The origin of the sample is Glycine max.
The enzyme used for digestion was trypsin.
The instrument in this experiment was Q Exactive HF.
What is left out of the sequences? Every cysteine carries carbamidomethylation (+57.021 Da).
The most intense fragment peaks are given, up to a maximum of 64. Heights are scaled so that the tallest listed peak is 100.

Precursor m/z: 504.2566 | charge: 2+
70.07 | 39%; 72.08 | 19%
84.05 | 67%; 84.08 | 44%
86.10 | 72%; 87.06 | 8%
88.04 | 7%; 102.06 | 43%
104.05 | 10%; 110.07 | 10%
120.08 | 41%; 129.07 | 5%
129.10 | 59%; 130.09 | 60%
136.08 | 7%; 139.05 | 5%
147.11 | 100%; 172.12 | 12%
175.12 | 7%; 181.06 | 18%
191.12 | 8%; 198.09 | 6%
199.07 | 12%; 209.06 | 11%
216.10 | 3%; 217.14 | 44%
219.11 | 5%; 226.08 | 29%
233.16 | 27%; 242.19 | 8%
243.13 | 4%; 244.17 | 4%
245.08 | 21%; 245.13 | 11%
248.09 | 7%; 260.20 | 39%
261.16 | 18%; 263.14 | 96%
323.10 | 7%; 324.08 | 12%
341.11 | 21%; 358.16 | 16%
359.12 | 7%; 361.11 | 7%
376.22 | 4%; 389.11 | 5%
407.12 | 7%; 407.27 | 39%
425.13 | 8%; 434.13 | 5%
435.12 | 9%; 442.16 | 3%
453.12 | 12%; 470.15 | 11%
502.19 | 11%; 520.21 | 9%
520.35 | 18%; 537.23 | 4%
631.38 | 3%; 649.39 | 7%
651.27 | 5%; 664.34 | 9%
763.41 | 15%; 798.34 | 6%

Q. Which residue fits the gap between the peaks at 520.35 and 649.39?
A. The separation is 129.04, consistent with glutamate (E) at residue mass 129.04.

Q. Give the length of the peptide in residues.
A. Number of residues: 8.

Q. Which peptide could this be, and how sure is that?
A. ENDEIFIK
Confidence: near certain, 99%

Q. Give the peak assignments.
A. [(84.05, "imm(E-H2O)"), (84.08, "imm(K-NH3)"), (86.10, "imm(L/I)"), (87.06, "imm(N)"), (88.04, "imm(D)"), (102.06, "a1"), (120.08, "imm(F)"), (129.10, "y1-H2O"), (130.09, "y1-NH3"), (147.11, "y1"), (216.10, "a2"), (226.08, "b2-H2O"), (242.19, "y2-H2O"), (260.20, "y2"), (341.11, "b3-H2O"), (358.16, "int DEI"), (359.12, "b3"), (407.27, "y3"), (470.15, "b4-H2O"), (520.35, "y4"), (631.38, "y5-H2O"), (649.39, "y5")]

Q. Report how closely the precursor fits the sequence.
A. Using the theoretical m/z of 504.2558, one obtains an error of +1.5 ppm.

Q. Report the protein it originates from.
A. Hyaluronan/mRNA-binding protein domain-containing protein (LOC100805110, I1KJK0), residues 283 to 290; it is shared, with other genes numbering 2.

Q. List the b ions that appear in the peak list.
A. b3.